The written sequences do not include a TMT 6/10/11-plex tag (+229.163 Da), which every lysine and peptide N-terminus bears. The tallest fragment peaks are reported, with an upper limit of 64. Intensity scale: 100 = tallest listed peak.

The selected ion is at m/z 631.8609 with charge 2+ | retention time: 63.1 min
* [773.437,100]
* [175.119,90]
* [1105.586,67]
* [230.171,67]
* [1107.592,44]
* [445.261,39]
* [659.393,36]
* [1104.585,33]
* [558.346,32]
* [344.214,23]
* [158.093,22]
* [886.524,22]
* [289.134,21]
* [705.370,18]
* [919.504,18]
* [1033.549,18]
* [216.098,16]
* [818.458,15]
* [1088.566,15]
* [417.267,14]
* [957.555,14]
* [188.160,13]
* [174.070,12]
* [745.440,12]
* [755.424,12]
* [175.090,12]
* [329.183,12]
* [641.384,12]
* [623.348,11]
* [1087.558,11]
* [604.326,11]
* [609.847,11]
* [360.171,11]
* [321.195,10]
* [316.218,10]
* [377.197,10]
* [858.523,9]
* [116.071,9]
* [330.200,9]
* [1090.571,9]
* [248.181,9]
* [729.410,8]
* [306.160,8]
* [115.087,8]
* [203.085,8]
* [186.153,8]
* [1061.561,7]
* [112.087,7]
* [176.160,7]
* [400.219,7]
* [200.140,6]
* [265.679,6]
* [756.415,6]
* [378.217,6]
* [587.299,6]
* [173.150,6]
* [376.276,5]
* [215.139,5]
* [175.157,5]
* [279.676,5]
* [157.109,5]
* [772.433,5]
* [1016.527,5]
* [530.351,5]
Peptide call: NTLTNIAMR
ID confidence: 99%
Runners-up: -
Chemical formula: C50[13C]4H96N15[15N]O16S
Precursor mass error: +4.5 ppm
Matched intensity: 67%
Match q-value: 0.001
Source protein: DNA replication licensing factor MCM5 (MCM5, P33992)
Protein positions: 177-185
Measured neutral mass: 1261.707 Da
Order not shown by the fragments: none
Fragment annotation:
* 112.087 = imm R-NH3
* 157.109 = y1-H2O
* 158.093 = y1-NH3
* 175.090 = int AM-CO
* 175.119 = y1
* 203.085 = int AM
* 215.139 = int TL
* 216.098 = int TN
* 230.171 = intact tag
* 289.134 = y2-NH3
* 306.160 = y2
* 316.218 = a1
* 329.183 = int LTN
* 344.214 = b1
* 360.171 = y3-NH3
* 377.197 = y3
* 400.219 = int TNIA
* 417.267 = a2
* 445.261 = b2
* 530.351 = a3
* 558.346 = b3
* 587.299 = y5-NH3
* 604.326 = y5
* 623.348 = precursor-NH3^2
* 641.384 = b4-H2O
* 659.393 = b4
* 705.370 = y6
* 745.440 = a5
* 755.424 = b5-H2O
* 756.415 = b5-NH3
* 773.437 = b5
* 818.458 = y7
* 858.523 = a6
* 886.524 = b6
* 919.504 = y8
* 957.555 = b7

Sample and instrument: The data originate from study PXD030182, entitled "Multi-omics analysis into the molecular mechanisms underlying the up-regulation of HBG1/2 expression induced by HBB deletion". organism=Homo sapiens. Experimental condition: strain: HUDEP2; material: cells; mixed conditions: wild type and HBB knockout. Proteolysis: trypsin. Setup: LTQ Orbitrap, HCD.